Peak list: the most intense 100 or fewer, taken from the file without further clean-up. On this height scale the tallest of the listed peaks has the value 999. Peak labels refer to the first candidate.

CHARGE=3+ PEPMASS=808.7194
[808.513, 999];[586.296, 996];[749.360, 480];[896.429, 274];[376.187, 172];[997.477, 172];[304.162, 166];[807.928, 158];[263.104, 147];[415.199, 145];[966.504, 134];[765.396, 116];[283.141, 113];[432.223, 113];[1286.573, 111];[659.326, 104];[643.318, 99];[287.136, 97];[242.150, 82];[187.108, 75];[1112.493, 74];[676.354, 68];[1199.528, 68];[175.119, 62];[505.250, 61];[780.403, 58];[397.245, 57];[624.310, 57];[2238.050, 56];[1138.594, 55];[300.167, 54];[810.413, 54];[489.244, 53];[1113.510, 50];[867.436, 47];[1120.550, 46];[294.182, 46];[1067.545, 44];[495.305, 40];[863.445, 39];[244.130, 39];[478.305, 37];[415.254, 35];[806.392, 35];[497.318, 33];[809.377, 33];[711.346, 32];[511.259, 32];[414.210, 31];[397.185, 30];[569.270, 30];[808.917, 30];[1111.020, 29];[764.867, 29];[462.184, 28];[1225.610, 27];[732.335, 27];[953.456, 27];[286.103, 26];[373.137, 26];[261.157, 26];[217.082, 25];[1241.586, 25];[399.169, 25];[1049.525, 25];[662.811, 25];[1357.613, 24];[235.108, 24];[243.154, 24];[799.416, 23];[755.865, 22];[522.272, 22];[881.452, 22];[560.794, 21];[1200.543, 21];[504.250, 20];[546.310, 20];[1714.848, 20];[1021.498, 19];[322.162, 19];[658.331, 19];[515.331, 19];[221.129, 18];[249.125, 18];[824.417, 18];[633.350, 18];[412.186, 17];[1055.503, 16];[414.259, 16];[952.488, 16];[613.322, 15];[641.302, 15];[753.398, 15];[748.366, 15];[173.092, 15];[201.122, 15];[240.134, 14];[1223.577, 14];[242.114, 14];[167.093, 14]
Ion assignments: AT internal 173.092 | y1 175.119 | b2 187.108 | VT internal 201.122 | DT internal 217.082 | TF-28 internal 221.129 | b3 244.130 | TF internal 249.125 | PGQ internal 283.141 | y2-17 287.136 | y2 304.162 | TTH(cam) internal 397.185 | TFY internal 412.186 | y3-18 414.210 | y3-17 415.199 | y3 432.223 | y4 489.244 | b12-18^2 560.794 | y5-17 569.270 | y5 586.296 | b7 711.346 | y6-17 732.335 | y6 749.360 | b16-18^2 755.865 | b16^2 764.867 | b8 810.413 | b9 867.436 | y7 896.429 | b10 966.504 | y8 997.477 | y19^2 1055.503 | b11 1067.545 | y21-17^2 1111.020 | b12 1138.594 | y10 1199.528 | b13 1225.610 | y11 1286.573 | y12 1357.613 | y21 2238.050
ID: SVGATTH(cam)VGVTASSDTFYPGQER
Conf.: 70%
Could also be: another sequence or form - 30%

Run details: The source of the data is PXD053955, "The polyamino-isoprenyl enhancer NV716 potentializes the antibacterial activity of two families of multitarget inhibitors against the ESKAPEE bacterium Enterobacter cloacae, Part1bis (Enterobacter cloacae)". This sample is of Enterobacter cloacae origin. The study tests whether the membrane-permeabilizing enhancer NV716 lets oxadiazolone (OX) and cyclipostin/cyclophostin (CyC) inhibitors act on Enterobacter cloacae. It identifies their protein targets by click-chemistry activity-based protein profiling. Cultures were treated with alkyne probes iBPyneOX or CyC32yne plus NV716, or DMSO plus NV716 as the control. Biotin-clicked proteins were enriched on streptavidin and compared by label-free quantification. The sample: strain: ATCC 23355; material: cell lysate; extract: streptavidin enrichment of click-labelled proteins. Proteolysis was carried out with trypsin. Instrument: Q Exactive Plus. Where isotope peaks gave a fragment's charge, it was converted to its singly charged m/z.